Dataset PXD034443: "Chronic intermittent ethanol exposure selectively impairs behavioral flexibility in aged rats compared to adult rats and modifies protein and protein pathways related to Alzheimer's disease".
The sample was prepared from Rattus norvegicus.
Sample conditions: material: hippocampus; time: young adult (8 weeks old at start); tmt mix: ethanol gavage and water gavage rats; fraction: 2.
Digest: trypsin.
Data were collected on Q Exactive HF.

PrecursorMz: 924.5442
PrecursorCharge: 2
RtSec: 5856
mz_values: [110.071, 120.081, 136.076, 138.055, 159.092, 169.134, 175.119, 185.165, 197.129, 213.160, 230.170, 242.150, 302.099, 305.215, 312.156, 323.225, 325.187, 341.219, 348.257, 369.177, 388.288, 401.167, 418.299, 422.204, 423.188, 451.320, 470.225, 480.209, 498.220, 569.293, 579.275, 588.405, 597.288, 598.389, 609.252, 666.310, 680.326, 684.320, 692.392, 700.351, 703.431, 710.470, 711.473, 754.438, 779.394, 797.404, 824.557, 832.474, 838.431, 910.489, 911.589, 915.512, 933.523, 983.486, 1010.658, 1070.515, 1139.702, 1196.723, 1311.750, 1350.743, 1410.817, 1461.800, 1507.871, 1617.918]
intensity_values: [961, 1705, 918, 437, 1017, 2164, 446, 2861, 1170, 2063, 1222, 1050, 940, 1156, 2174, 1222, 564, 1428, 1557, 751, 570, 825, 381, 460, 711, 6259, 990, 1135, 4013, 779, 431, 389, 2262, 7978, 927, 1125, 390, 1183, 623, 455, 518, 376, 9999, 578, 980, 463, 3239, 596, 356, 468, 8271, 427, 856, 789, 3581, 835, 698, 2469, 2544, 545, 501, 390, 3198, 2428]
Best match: VLQPVDGEVSILFK(tmtpro) (very high)
Modified residues: a TMTpro tag on K14
Chemical formula: C80[13C]7H143N17[15N]2O24
Theoretical neutral mass: 1847.0729 Da
Precursor error: +0.5 ppm
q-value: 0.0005
From protein: CD166 antigen (Alcam, O35112)
Taxon: Rattus norvegicus
Neutral mass: 1847.074 Da
Interpreted peaks:
  451.320 y(1)
  598.389 y(2)
  711.473 y(3)
  824.557 y(4)
  911.589 y(5)
  1010.658 y(6)
  1139.702 y(7)
  1196.723 y(8)
  1311.750 y(9)
  1410.817 y(10)
  1507.871 y(11)
  754.438 y(11)²⁺
  213.160 b(2)
  341.219 b(3)
  838.431 b(8)
  1617.918 y(12)-H2O
  185.165 a(2)
  169.134 int. PV-CO
  197.129 int. PV
  242.150 int. LQ
  302.099 int. DGE
  312.156 int. PVD
  325.187 int. QPV
  369.177 int. PVDG
  401.167 int. VDGE
  498.220 int. PVDGE
  597.288 int. PVDGEV
  120.081 imm F
  305.215 cleaved tag